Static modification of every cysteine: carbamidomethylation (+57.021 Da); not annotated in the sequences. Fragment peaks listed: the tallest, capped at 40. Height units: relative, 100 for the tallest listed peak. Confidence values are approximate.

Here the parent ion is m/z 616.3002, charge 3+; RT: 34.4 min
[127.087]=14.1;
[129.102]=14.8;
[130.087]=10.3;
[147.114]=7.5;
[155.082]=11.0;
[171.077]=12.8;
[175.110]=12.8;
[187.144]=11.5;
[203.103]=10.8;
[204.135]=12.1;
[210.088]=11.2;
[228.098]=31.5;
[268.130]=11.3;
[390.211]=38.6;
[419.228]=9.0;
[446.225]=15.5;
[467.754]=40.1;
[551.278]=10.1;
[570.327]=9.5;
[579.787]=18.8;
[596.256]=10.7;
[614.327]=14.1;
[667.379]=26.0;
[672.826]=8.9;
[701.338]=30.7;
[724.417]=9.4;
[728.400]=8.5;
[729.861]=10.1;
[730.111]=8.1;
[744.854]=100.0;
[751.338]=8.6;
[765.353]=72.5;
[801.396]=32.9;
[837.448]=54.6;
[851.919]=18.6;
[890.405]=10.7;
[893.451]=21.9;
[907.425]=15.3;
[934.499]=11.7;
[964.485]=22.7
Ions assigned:
* 390.211 = y4
* 765.353 = y7 +PYD
* 893.451 = y8 +K
* 964.485 = y9 +A
* 551.278 = y10^2+ +H
* 579.787 = y11^2+ +G
* 672.826 = y12^2+ +W
* 701.338 = y13^2+ +G
* 744.854 = y14^2+ +S
* 801.396 = y15^2+ +I
* 851.919 = y16^2+ +T
* 446.225 = b4
* 228.098 = b2-H2O
Leading candidate: (carb)-TTISGWGHAKPYDAGSR (high)
Mods: carbamylation on the N-terminus
Monoisotopic mass: 1845.8758 Da
Precursor error: +1.6 ppm
Intensity explained: 52%
Neutral mass: 1845.879 Da
Stretches of unproven order: P11-D13, A14-R17

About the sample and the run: Peptides were generated by digestion with trypsin. The instrument used was LTQ Orbitrap Velos.